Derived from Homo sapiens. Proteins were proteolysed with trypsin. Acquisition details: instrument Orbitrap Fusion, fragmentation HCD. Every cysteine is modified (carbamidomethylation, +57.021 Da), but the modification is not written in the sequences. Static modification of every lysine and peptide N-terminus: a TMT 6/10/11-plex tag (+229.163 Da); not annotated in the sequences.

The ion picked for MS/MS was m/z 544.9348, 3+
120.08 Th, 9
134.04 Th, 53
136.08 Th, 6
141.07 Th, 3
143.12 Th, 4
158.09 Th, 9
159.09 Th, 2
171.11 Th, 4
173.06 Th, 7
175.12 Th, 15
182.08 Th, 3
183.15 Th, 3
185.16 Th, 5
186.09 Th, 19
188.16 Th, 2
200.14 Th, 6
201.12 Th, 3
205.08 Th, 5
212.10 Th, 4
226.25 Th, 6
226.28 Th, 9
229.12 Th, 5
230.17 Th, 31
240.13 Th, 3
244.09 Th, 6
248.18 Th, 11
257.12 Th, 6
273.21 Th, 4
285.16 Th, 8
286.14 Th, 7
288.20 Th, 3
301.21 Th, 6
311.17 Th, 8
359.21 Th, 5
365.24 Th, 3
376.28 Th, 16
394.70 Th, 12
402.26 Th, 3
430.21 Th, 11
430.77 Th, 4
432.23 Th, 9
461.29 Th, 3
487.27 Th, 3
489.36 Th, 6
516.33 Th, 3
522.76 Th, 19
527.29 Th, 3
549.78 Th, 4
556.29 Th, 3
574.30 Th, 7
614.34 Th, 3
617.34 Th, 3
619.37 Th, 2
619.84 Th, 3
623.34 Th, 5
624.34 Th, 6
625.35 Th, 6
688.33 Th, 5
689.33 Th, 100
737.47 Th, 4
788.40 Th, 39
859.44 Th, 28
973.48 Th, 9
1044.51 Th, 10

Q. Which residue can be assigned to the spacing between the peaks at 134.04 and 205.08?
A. Spacing 71.04 -> alanine (A), residue mass 71.04.

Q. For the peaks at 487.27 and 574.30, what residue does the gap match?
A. The gap comes to 87.03. The residue that fits is serine (S), residue mass 87.03.

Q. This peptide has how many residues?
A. The peptide is 15 residues long.

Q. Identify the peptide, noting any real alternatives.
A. AEGSDVANAVLDGAD
Match probability: 99%

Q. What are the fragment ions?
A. b5 689.33; y1 134.04; b6 788.40; cleaved tag 230.17; b7 859.44; internal AN 186.09; b9 1044.51; b8 973.48; internal AN-CO 158.09; internal VAN 285.16; b4 574.30; internal DG 173.06; internal DVA 286.14; y3-H2O 244.09; b1 301.21; internal ANA 257.12; internal LD 229.12; y2 205.08; internal VA 171.11; internal VA-CO 143.12; a1 273.21; b3 487.27; b4-H2O 556.29; a2 402.26; internal LD-CO 201.12